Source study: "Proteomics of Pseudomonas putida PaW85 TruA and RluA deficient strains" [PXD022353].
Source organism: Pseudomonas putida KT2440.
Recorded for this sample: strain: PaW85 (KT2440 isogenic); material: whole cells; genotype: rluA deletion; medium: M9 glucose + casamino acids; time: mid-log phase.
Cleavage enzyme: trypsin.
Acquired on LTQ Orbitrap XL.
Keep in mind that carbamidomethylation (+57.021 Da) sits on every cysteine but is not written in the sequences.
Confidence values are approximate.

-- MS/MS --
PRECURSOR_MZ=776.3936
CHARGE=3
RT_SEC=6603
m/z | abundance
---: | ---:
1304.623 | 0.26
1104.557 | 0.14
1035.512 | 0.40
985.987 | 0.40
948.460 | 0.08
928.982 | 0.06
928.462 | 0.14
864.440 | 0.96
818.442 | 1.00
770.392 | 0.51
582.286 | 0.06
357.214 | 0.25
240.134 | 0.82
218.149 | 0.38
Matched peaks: y2 (218.149), y9 (948.460), y11 (1104.557), y13 (1304.623), y17++ (864.440), y19++ (928.462), y20++ (985.987), y21++ (1035.512), b3 (357.214), b2-H2O (240.134), b6-H2O (582.286), precursor-H2O+++ (770.392)
Top candidate: EKVDGAPQVVAEGVSKEAAEDAK, probability 90%
Modifications: none; Theoretical neutral mass: 2326.1652 Da; Share of listed intensity explained: 81%; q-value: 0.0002; Protein: Large ribosomal subunit protein bL12 (rplL, P0A157); Species: Pseudomonas putida; Observed mass: 2326.159 Da; Order taken from the database: E1-K2, G5-A6, P7-V10, A11-E12, G13-V14, S15-D21, A22-K23